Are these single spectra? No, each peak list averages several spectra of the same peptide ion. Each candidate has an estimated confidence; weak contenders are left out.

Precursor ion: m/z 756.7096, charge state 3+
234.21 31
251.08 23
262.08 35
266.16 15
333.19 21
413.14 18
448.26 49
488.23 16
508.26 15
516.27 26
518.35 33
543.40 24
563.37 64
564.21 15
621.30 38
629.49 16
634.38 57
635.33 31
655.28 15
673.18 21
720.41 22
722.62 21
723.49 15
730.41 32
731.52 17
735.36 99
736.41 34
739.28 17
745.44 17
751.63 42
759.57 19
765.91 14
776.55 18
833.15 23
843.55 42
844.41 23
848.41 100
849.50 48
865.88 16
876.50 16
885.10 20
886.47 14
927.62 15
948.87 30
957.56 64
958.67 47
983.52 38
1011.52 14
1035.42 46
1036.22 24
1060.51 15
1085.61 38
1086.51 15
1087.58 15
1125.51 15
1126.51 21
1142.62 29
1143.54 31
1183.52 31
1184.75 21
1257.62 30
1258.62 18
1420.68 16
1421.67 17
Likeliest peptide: VVYRPDINQGN(deam)YLTAN(deam)DVSK
Est. probability: 90%
Could also be: VVYRPDIN(deam)QGNYLTAN(deam)DVSK - 5%
The fragments leave the site open.
Mods: deamidation on N11 and deamidation on N16 | Formula: C99H154N26O35 | Monoisotopic mass: 2267.1070 Da | Intensity explained: 62% | Protein match: Outer membrane protein assembly factor BamE (bamE, P0A937) | Protein's organism: Escherichia coli | Residues whose order the peaks leave open: Y3-R4, P5-D6, S19-K20
What each peak is (best match): {"y8": 848.41, "y7": 735.36, "y5": 563.37, "b8": 957.56, "y6": 634.38, "y4": 448.26, "y8 13C": 849.50, "b8 13C": 958.67, "y18^2": 1035.42, "b7": 843.55, "b9": 1085.61, "y7 13C": 736.41, "b4": 518.35, "b6": 730.41, "y6 13C": 635.33, "y2": 234.21, "y11": 1183.52, "b11": 1257.62, "b10": 1142.62, "b9^2": 543.40, "b7 13C": 844.41, "y10": 1126.51, "y3": 333.19, "b11 13C": 1258.62, "b12 13C": 1421.67, "b6 13C": 731.52, "b11^2": 629.49, "b12": 1420.68, "b9 13C": 1086.51, "y5 13C": 564.21, "y9": 1011.52}

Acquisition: Derived from Escherichia coli. Fragmentation was carried out by HCD. Fragment m/z values are accurate only to about 0.5.